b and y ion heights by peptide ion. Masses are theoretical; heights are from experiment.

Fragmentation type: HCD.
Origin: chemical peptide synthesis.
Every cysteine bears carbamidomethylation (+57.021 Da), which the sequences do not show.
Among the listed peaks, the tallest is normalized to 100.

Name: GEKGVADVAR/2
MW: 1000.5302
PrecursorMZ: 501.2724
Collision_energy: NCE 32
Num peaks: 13
175.119 19 y1
187.071 3 b2
315.166 2 b3
345.224 22 y3
372.188 8 b4
408.240 43 y8^2+
460.251 8 y4
471.256 6 b5
531.289 33 y5
630.357 18 y6
657.320 3 b7
687.378 100 y7
815.473 15 y8

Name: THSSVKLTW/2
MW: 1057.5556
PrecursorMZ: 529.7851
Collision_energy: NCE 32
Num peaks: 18
205.097 28 y1
239.114 100 b2
306.145 38 y2
320.674 1 b6^2+
326.146 12 b3
377.216 9 b7^2+
413.178 4 b4
419.229 5 y3
427.740 11 b8^2+
479.261 28 y8^2+
512.246 11 b5
547.324 9 y4
640.341 6 b6
646.392 2 y5
733.424 5 y6
753.425 7 b7
820.456 22 y7
854.473 4 b8

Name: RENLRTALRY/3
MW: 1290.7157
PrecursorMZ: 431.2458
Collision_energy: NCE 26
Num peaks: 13
182.081 39 y1
335.193 77 b5^2+
385.717 25 b6^2+
400.194 52 b3
421.236 33 b7^2+
446.772 21 y7^2+
451.266 27 y3
477.778 55 b8^2+
503.793 40 y8^2+
513.278 35 b4
522.303 50 y4
568.315 38 y9^2+
623.351 100 y5

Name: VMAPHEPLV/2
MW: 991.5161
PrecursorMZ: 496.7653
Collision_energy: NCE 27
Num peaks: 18
118.086 21 y1
231.116 60 b2
231.170 6 y2
302.153 11 b3
328.223 12 y3
333.157 2 b6^2+
381.684 3 b7^2+
381.711 3 y7^2+
438.226 7 b8^2+
447.231 8 y8^2+
457.266 4 y4
536.265 3 b5
594.325 24 y5
665.308 15 b6
691.377 41 y6
762.414 100 y7
875.444 36 b8
893.455 34 y8

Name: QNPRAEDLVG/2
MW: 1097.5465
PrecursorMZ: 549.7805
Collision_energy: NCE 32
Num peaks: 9
175.108 23 y2
243.109 8 b2
406.188 21 b7^2+
462.730 9 b8^2+
512.265 4 b9^2+
696.342 4 b6
811.369 94 b7
856.452 26 y8
924.453 100 b8

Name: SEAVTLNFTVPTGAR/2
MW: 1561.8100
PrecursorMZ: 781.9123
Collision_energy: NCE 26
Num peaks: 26
175.119 4 y1
217.082 18 b2
246.156 1 y2
288.119 64 b3
303.178 3 y3
387.187 15 b4
404.225 2 y4
488.235 11 b5
501.278 100 y5
538.298 2 y10^2+
588.822 3 y11^2+
600.346 24 y6
601.319 8 b6
638.356 2 y12^2+
673.875 1 y13^2+
701.394 44 y7
715.362 4 b7
848.462 43 y8
862.430 7 b8
962.505 92 y9
1062.547 2 b10
1075.589 36 y10
1159.599 6 b11
1176.637 85 y11
1275.706 8 y12
1346.743 5 y13

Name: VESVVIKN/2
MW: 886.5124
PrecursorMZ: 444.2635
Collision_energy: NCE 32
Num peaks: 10
133.061 19 y1
229.118 88 b2
261.156 100 y2
316.150 32 b3
374.240 47 y3
415.219 31 b4
473.308 33 y4
572.377 11 y5
659.409 51 y6
788.451 22 y7

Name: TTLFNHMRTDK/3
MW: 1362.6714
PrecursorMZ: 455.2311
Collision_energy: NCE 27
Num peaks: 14
147.113 5 y1
203.103 16 b2
363.187 2 y3
394.198 6 y6^2+
451.219 17 y7^2+
519.289 3 y4
524.753 47 y8^2+
581.295 100 y9^2+
609.290 1 b10^2+
631.819 34 y10^2+
650.329 6 y5
787.388 6 y6
901.431 6 y7
1048.499 2 y8

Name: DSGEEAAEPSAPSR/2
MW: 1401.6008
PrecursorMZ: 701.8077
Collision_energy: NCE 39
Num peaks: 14
175.119 10 y1
203.066 7 b2
260.088 6 b3
359.204 19 y3
389.130 6 b4
430.241 7 y4
517.273 5 y5
518.173 2 b5
589.210 2 b6
614.326 100 y6
743.368 14 y7
814.405 27 y8
885.442 25 y9
1014.485 12 y10

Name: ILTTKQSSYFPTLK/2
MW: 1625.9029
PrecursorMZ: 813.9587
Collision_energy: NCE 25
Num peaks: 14
227.175 22 b2
458.297 67 y4
599.827 11 y10^2+
605.366 22 y5
650.351 22 y11^2+
685.424 22 b6
700.875 100 y12^2+
757.417 33 y13^2+
942.493 44 y8
1070.552 67 y9
1169.620 44 b10
1198.647 22 y10
1299.694 22 y11
1400.742 22 y12

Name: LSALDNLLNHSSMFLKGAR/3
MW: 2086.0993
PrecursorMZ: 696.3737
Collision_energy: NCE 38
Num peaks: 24
175.119 38 y1
201.123 57 b2
246.156 4 y2
272.160 20 b3
303.178 38 y3
431.272 36 y4
544.357 24 y5
567.298 37 y10^2+
614.314 12 b6
624.319 28 y11^2+
680.861 21 y12^2+
691.425 23 y6
737.403 19 y13^2+
794.425 20 y14^2+
822.465 22 y7
851.938 23 y15^2+
908.480 12 y16^2+
909.497 57 y8
943.999 11 y17^2+
987.515 14 y18^2+
996.530 100 y9
1133.588 67 y10
1247.631 60 y11
1360.715 23 y12